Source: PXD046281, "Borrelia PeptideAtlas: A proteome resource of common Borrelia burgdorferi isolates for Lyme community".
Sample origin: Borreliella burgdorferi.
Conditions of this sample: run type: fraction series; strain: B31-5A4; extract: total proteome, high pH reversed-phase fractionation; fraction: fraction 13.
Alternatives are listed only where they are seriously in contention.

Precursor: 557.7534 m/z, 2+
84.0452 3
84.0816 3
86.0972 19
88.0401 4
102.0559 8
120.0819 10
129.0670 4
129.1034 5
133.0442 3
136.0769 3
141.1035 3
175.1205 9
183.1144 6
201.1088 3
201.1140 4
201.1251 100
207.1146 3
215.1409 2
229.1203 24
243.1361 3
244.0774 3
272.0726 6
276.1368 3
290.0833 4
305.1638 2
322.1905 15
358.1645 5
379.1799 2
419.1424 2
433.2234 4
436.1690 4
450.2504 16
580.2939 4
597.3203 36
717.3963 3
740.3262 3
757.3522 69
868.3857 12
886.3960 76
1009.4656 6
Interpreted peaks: y1 at 175.1205 | y2 at 322.1905 | y3 at 450.2504 | y4 at 597.3203 | y5 at 757.3522 | y5²⁺ at 379.1799 | y6 at 886.3960 | b2 at 229.1203 | b3 at 358.1645 | y2-NH3 at 305.1638 | y3-NH3 at 433.2234 | y4-NH3 at 580.2939 | y5-NH3 at 740.3262 | y6-H2O at 868.3857 | a1 at 88.0401 | a2 at 201.1251 | int. LE-CO at 215.1409 | int. LE at 243.1361 | int. EC[+57.0215]-H2O at 272.0726 | int. FQ at 276.1368 | int. EC[+57.0215] at 290.0833 | int. C[+57.0215]FQ at 436.1690 | imm. E-H2O at 84.0452 | imm. L/I at 86.0972 | imm. E at 102.0559 | imm. F at 120.0819 | imm. C(cam) at 133.0442
Possible identities: {"DLEC[+57.0215]FQFR": "99%"}
Modified residues: carbamidomethylation on C4
Molecular formula: C49H71N13O15S
Precursor mass error: +0.8 ppm
Explained intensity: 90%
Measured neutral mass: 1113.492 Da
Order taken from the database: D1-L2